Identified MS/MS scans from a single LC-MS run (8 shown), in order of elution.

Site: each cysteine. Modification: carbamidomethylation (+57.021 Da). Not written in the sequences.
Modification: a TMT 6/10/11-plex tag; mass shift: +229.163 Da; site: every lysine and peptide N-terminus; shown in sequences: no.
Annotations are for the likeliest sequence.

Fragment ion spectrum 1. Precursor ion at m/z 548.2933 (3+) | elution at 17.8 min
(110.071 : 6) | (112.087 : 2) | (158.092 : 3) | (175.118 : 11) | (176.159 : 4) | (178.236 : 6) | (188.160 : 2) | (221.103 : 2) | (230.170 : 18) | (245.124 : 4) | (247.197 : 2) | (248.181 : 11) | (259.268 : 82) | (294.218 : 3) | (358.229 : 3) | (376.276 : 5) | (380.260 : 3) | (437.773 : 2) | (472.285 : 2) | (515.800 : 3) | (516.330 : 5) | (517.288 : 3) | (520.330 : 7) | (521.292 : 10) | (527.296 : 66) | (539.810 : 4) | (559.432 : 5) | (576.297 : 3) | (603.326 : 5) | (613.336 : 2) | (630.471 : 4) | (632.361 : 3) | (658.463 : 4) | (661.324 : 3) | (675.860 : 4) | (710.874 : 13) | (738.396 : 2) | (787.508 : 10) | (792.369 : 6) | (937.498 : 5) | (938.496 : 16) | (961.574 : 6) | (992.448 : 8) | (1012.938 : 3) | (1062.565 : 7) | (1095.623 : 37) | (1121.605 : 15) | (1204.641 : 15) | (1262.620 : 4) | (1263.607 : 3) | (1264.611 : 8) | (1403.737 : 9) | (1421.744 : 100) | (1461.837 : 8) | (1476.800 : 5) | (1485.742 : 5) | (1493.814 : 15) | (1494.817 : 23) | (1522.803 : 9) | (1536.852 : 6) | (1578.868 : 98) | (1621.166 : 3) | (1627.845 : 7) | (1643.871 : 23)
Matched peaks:
| m/z | ion |
|---|---|
| 175.118 | y1 |
| 294.218 | b1++ |
| 658.463 | b2 |
| 787.508 | b3 |
| 437.773 | b4++ |
| 961.574 | b5 |
| 1121.605 | b6 |
| 158.092 | y1-NH3 |
| 245.124 | y2-NH3 |
| 792.369 | y7-CH4SO |
| 992.448 | y9-CH4SO |
| 472.285 | b5-H2O++ |
| 1204.641 | b7-CH4SO |
| 559.432 | a1 |
| 630.471 | a2 |
| 112.087 | imm(R-NH3) |
| 230.170 | whole tag |
Top candidate: KAESSCM[+15.9949]ISR
Confidence: 0.90
Modifications: oxidation on M7
Bond coverage: 7 of 9
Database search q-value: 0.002
From protein: Uncharacterized protein YmaD (ymaD, O31790)
Precursor neutral mass: 1641.858 Da

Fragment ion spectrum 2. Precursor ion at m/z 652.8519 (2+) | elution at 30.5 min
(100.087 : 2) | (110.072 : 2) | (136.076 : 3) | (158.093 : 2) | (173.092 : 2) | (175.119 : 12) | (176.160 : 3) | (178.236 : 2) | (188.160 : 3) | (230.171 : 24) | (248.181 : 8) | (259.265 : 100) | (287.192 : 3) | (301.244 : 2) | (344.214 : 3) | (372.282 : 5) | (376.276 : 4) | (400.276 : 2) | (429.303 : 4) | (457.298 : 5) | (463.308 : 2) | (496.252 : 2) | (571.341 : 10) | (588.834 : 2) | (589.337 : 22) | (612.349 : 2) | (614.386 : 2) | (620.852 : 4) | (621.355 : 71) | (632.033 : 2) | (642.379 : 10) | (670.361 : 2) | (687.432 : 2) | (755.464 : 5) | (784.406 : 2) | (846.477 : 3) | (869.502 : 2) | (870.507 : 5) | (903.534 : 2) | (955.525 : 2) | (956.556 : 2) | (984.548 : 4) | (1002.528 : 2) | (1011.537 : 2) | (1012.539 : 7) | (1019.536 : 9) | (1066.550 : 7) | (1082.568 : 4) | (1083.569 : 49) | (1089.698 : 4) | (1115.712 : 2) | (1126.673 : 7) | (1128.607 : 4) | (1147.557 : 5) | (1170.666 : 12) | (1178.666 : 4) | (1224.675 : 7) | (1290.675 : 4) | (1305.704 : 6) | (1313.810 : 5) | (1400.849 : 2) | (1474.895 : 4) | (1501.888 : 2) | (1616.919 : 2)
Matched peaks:
| m/z | ion |
|---|---|
| 175.119 | y1 |
| 287.192 | b1 |
| 344.214 | b2 |
| 457.298 | b3 |
| 571.341 | b4 |
| 642.379 | b5 |
| 755.464 | b6 |
| 869.502 | b7 |
| 158.093 | y1-NH3 |
| 670.361 | y6-CH4SO |
| 784.406 | y7-CH4SO |
| 429.303 | a3 |
| 614.386 | a5 |
| 620.852 | prec-CH4SO++ |
| 230.171 | whole tag |
Top candidate: GGINALNNM[+15.9949]R
Confidence: 0.90
Modifications: oxidation on M9
Bond coverage: 8 of 9
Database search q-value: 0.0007
From protein: FMN-dependent NADPH-azoreductase (azr, O07529)
Precursor neutral mass: 1303.689 Da

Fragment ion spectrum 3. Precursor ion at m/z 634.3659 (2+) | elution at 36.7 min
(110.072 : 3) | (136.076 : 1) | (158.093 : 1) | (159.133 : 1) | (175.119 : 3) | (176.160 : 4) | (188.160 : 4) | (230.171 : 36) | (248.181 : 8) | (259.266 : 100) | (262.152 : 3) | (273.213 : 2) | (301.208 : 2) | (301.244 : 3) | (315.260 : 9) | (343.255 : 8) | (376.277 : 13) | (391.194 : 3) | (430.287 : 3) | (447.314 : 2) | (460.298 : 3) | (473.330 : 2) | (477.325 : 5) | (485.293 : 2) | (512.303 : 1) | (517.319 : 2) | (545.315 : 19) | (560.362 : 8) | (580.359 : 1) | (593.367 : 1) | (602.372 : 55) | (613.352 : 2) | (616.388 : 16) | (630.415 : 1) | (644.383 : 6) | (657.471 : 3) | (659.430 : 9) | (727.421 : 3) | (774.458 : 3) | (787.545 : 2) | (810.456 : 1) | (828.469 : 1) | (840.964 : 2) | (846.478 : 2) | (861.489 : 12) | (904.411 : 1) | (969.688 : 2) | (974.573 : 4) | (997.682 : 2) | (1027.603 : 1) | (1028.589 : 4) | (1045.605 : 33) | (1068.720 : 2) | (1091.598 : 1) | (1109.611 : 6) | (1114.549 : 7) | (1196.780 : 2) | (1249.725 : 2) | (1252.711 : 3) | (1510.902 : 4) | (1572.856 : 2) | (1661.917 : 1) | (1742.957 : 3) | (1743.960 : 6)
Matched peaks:
| m/z | ion |
|---|---|
| 376.277 | y1 |
| 477.325 | y2 |
| 343.255 | b1 |
| 430.287 | b2 |
| 545.315 | b3 |
| 644.383 | b4 |
| 460.298 | y2-NH3 |
| 560.362 | y3-CH4SO |
| 659.430 | y4-CH4SO |
| 774.458 | y5-CH4SO |
| 861.489 | y6-CH4SO |
| 727.421 | b5-CH4SO |
| 828.469 | b6-CH4SO |
| 315.260 | a1 |
| 517.319 | a3 |
| 616.388 | a4 |
| 602.372 | prec-CH4SO++ |
| 230.171 | whole tag |
Top candidate: ISDVM[+15.9949]TK
Confidence: 0.90
Modifications: oxidation on M5
Bond coverage: 6 of 6
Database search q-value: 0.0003
From protein: Inosine-5'-monophosphate dehydrogenase (guaB, P21879)
Precursor neutral mass: 1266.717 Da

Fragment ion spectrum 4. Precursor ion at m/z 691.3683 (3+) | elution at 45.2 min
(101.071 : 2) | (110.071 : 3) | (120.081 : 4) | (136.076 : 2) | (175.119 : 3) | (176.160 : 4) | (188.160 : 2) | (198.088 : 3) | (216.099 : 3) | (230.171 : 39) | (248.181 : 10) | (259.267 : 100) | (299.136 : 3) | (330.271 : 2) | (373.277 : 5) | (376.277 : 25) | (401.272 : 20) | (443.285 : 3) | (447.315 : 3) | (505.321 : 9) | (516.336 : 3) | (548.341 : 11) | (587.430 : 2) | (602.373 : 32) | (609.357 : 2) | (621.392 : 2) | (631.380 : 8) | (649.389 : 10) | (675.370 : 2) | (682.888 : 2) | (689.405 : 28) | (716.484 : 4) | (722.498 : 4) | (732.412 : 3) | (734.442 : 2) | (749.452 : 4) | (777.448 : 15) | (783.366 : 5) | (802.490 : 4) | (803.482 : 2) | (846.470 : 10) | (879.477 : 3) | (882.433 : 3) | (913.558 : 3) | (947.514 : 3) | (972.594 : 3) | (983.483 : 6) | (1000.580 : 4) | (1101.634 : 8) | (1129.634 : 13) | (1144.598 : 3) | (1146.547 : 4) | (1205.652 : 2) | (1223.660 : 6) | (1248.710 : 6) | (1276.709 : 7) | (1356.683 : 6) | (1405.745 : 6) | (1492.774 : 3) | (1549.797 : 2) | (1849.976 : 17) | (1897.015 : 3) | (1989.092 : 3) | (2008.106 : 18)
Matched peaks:
| m/z | ion |
|---|---|
| 376.277 | y1 |
| 587.430 | b1 |
| 913.558 | b3 |
| 1129.634 | b5 |
| 1276.709 | b6 |
| 1405.745 | b7 |
| 1492.774 | b8 |
| 1549.797 | b9 |
| 516.336 | y3-CH4SO |
| 732.412 | y5-CH4SO |
| 879.477 | y6-CH4SO |
| 722.498 | a2 |
| 1101.634 | a5 |
| 1248.710 | a6 |
| 120.081 | imm(F) |
| 136.076 | imm(Y) |
| 230.171 | whole tag |
Top candidate: KYYSEFESGM[+15.9949]K
Confidence: 0.90
Modifications: oxidation on M10
Bond coverage: 8 of 10
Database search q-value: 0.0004
From protein: Pyruvate carboxylase (pyc, Q9KWU4)
Precursor neutral mass: 2071.083 Da

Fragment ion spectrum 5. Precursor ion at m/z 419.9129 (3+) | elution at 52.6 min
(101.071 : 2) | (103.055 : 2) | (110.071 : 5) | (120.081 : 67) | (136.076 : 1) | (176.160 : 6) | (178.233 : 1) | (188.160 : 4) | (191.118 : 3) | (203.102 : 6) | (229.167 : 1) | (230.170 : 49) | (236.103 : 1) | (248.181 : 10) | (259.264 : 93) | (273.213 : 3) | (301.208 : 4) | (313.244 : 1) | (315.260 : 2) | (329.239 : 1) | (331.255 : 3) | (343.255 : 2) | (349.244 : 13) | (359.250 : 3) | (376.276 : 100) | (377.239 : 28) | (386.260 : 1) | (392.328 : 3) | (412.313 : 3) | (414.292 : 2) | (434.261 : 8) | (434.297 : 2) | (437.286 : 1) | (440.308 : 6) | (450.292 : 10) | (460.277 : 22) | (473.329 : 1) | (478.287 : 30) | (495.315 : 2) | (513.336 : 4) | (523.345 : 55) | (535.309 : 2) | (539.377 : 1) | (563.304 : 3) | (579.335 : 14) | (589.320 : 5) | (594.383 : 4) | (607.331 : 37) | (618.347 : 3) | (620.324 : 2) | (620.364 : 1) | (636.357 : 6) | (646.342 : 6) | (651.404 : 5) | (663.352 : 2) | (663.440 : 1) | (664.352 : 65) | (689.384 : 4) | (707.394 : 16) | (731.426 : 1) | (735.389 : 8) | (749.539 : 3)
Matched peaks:
| m/z | ion |
|---|---|
| 376.276 | y1 |
| 523.345 | y2 |
| 594.383 | y3 |
| 651.404 | y4 |
| 377.239 | b1 |
| 478.287 | b2 |
| 607.331 | b3 |
| 664.352 | b4 |
| 735.389 | b5 |
| 359.250 | y1-NH3 |
| 460.277 | b2-H2O |
| 589.320 | b3-H2O |
| 646.342 | b4-H2O |
| 349.244 | a1 |
| 450.292 | a2 |
| 579.335 | a3 |
| 636.357 | a4 |
| 707.394 | a5 |
| 120.081 | imm(F) |
| 230.170 | whole tag |
Top candidate: FTEGAFK
Confidence: 0.99
Modifications: only the fixed ones
Bond coverage: 6 of 6
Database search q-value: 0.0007
From protein: Isocitrate dehydrogenase [NADP] (icd, P39126)
Precursor neutral mass: 1256.717 Da

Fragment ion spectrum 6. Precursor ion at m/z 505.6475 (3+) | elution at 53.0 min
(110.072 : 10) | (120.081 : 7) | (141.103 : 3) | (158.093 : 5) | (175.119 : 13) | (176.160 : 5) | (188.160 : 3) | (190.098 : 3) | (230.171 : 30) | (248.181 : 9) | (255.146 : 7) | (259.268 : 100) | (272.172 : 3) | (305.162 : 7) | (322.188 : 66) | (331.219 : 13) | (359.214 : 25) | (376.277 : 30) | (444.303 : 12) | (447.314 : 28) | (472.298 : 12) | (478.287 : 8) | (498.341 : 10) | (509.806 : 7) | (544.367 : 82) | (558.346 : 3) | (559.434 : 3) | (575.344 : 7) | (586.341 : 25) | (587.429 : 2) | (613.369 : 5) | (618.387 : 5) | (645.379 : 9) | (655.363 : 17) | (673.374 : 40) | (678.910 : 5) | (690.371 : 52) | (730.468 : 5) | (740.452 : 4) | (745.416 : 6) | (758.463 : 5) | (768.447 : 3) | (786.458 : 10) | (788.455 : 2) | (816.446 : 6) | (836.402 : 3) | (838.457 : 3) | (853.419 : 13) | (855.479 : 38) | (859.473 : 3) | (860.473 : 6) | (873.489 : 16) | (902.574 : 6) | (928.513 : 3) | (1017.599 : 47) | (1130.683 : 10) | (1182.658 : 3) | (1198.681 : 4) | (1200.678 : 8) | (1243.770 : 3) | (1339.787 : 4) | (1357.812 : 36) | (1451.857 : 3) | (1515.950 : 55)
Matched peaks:
| m/z | ion |
|---|---|
| 175.119 | y1 |
| 272.172 | y2 |
| 498.341 | y4 |
| 613.369 | y5 |
| 928.513 | y8 |
| 587.429 | b1 |
| 902.574 | b4 |
| 1017.599 | b5 |
| 1130.683 | b6 |
| 1243.770 | b7 |
| 158.093 | y1-NH3 |
| 255.146 | y2-NH3 |
| 559.434 | a1 |
| 230.171 | whole tag |
Top candidate: KLSDDLLPR
Confidence: 0.90
Modifications: only the fixed ones
Bond coverage: 6 of 8
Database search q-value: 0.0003
From protein: Sulfite reductase [NADPH] hemoprotein beta-component (cysI, O32213)
Precursor neutral mass: 1513.921 Da

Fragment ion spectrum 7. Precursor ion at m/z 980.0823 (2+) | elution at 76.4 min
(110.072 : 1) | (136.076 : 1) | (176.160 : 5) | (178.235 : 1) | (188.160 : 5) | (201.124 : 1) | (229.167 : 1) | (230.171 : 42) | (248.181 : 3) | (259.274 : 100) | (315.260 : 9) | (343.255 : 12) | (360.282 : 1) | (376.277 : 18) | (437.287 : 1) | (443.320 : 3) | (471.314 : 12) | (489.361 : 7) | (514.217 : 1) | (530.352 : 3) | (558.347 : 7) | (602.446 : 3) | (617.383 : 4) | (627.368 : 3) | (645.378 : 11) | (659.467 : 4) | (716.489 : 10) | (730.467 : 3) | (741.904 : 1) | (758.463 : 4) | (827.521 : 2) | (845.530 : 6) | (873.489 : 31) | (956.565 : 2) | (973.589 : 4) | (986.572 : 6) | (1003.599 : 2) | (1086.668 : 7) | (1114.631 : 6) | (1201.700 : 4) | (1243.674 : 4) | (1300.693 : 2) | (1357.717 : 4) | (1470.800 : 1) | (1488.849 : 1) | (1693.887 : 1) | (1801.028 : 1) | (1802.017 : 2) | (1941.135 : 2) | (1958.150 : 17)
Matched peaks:
| m/z | ion |
|---|---|
| 376.277 | y1 |
| 489.361 | y2 |
| 602.446 | y3 |
| 659.467 | y4 |
| 716.489 | y5 |
| 845.530 | y6 |
| 973.589 | y7 |
| 1086.668 | y8 |
| 1201.700 | y9 |
| 1488.849 | y12 |
| 343.255 | b1 |
| 471.314 | b2 |
| 558.347 | b3 |
| 645.378 | b4 |
| 758.463 | b5 |
| 873.489 | b6 |
| 986.572 | b7 |
| 1114.631 | b8 |
| 1243.674 | b9 |
| 1300.693 | b10 |
| 1357.717 | b11 |
| 1470.800 | b12 |
| 827.521 | y6-H2O |
| 956.565 | y7-NH3 |
| 627.368 | b4-H2O |
| 315.260 | a1 |
| 443.320 | a2 |
| 530.352 | a3 |
| 617.383 | a4 |
| 730.467 | a5 |
| 201.124 | int. SI |
| 230.171 | whole tag |
Top candidate: LQSSIDLQEGGLLK
Confidence: 0.99
Modifications: only the fixed ones
Bond coverage: 13 of 13
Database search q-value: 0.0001
From protein: Surfactin synthase subunit 1 (srfAA, P27206)
Precursor neutral mass: 1958.150 Da

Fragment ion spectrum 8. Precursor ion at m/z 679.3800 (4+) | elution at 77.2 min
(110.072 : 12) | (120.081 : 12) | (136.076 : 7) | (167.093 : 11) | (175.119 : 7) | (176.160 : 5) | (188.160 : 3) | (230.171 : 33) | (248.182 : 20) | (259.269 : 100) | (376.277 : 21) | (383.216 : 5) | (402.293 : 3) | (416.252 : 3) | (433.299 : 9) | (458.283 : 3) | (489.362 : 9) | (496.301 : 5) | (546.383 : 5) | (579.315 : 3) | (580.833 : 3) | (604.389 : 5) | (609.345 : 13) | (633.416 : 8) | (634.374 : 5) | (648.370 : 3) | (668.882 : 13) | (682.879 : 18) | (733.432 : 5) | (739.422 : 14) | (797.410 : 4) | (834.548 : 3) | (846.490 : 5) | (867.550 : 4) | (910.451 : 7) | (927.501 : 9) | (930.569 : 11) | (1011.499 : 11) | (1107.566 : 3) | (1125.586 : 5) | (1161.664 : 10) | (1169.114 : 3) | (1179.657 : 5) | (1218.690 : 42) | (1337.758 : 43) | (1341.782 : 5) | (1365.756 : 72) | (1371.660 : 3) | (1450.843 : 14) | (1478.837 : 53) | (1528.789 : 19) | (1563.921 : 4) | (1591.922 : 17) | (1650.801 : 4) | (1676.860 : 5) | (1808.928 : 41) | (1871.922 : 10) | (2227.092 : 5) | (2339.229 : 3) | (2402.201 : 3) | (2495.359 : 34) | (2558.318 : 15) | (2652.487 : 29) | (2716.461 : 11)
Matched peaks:
| m/z | ion |
|---|---|
| 175.119 | y1 |
| 383.216 | y3 |
| 496.301 | y4 |
| 910.451 | y8 |
| 1011.499 | y9 |
| 458.283 | b2 |
| 930.569 | b4 |
| 580.833 | b6++ |
| 609.345 | b7++ |
| 682.879 | b8++ |
| 739.422 | b9++ |
| 1107.566 | y10-NH3 |
| 110.072 | imm(H) |
| 120.081 | imm(F) |
| 230.171 | whole tag |
Top candidate: LDKDTEGFLLLTNDGQLAHR
Confidence: 0.90
Modifications: only the fixed ones
Bond coverage: 11 of 19
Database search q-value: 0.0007
From protein: Uncharacterized RNA pseudouridine synthase YtzG (ytzG, O32068)
Precursor neutral mass: 2713.491 Da

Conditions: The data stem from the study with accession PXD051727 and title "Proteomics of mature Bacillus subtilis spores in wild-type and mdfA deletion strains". Sample organism: Bacillus subtilis PY79. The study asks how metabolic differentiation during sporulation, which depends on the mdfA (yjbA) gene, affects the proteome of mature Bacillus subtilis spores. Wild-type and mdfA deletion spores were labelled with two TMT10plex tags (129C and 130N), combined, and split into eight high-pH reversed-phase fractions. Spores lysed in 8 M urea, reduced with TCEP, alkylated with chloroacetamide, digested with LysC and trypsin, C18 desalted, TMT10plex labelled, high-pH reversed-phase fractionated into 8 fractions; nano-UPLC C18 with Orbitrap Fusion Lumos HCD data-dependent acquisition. Sample details: strain: PY79; material: mature spores; extract: high pH reversed-phase peptide fraction; fraction: 5. Protein digestion was performed with trypsin.